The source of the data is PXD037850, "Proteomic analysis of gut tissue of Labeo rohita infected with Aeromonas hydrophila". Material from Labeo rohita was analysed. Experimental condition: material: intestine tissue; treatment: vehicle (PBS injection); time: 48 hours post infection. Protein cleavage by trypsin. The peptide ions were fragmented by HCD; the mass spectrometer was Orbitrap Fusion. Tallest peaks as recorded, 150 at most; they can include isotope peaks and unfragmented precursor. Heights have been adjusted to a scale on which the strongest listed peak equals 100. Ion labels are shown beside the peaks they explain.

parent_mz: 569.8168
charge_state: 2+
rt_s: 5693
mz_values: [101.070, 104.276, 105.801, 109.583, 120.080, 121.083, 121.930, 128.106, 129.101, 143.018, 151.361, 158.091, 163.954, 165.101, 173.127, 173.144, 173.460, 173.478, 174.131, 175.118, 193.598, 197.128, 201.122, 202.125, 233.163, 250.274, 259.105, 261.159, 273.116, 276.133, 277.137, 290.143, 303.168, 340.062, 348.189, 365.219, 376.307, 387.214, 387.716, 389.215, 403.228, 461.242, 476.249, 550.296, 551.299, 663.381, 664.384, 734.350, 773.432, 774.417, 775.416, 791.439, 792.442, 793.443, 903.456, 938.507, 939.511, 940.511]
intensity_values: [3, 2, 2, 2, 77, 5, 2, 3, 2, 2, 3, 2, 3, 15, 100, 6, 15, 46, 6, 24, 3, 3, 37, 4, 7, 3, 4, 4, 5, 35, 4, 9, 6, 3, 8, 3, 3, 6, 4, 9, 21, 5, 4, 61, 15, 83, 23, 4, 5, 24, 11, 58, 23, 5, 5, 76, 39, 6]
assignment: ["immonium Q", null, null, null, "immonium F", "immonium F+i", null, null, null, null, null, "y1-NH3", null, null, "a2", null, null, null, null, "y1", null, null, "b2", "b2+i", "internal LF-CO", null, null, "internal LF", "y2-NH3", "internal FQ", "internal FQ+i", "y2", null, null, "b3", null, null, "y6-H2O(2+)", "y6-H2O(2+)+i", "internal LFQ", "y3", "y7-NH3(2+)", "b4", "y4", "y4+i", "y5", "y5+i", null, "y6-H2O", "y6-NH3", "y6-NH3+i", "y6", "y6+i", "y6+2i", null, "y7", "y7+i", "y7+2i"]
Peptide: SLFQLFLDR
How sure: confident, 99%
Modifications: none | Molecular formula: C54H83N13O14 | Calculated mass: 1137.6182 Da | Mass error: +0.7 ppm | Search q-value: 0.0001 | Stretches of unproven order: S1-L2